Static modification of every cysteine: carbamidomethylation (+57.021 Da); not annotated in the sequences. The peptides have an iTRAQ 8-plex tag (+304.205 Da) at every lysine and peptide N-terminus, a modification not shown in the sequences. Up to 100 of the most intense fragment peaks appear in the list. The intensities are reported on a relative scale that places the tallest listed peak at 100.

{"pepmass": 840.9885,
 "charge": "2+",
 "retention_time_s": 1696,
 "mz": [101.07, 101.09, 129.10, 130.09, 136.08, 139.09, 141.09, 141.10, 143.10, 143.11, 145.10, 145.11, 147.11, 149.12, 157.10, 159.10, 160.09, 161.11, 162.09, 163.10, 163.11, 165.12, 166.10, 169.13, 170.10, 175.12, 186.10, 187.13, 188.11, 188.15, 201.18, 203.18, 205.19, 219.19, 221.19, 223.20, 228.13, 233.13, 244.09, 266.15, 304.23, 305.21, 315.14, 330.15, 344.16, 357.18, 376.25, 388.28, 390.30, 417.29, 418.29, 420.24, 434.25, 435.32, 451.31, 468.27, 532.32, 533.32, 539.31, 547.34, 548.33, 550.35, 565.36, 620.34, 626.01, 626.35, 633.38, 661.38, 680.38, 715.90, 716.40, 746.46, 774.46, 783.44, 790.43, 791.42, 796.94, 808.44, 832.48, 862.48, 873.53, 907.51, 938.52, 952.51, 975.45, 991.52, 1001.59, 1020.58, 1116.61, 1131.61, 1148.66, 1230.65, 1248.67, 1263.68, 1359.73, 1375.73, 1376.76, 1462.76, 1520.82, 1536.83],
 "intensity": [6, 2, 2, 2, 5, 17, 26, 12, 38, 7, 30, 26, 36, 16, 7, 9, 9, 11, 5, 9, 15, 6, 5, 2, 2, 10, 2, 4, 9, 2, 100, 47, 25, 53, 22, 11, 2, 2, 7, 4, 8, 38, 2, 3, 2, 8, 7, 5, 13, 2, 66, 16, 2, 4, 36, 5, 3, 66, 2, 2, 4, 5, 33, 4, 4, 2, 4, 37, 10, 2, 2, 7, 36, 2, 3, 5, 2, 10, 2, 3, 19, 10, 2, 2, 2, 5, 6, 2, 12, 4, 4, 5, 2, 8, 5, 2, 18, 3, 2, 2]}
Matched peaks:
y1+ +K 451.31
y2+ +N 565.36
y3+ +N(+0.98) 680.38
y4+ +Q 808.44
y5+ +V 907.51
y6+ +L 1020.58
y7+ +Q 1148.66
y8+ +D 1263.68
b1+ +I 418.29
b2+ +D 533.32
b3+ +Q 661.38
b4+ +L 774.46
b5+ +V 873.53
b6+ +Q 1001.59
b7+ +N(+0.98) 1116.61
b8+ +N 1230.65
y2-NH3+ 548.33
y4-H2O+ 790.43
y4-NH3+ 791.42
y7-NH3+ 1131.61
a1+ 390.30
a3+ 633.38
a4+ 746.46
parent-NH3++ 832.48
int. DQL 357.18
imm(Q) 101.07
tag ion 305.21
Peptide: IDQLVQN(+0.98)NK
Probability correct: 99%
Monoisotopic mass: 1679.9668 Da | Precursor error: -2.6 ppm | Matched intensity: 38% | Backbone bonds with an ion: 8 of 8 | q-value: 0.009 | Species: Microcystis aeruginosa | Neutral mass: 1679.962 Da | Order taken from the database: none

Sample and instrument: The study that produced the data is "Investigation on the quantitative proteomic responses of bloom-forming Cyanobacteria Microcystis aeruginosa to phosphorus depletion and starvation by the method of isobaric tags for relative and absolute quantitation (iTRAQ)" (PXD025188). Organism of origin: Microcystis aeruginosa. Experimental condition: strain: FACHB-905; material: cells; medium: BG-11 with varied phosphorus; time: 7 days; mixed conditions: phosphorus 5.4 mg/L (2 replicates), 0.054 mg/L (3 replicates), 0 mg/L (3 replicates); fraction: SCX fraction 7. Enzymatic digestion was performed using trypsin. Fragmentation: HCD; instrument: Q Exactive HF.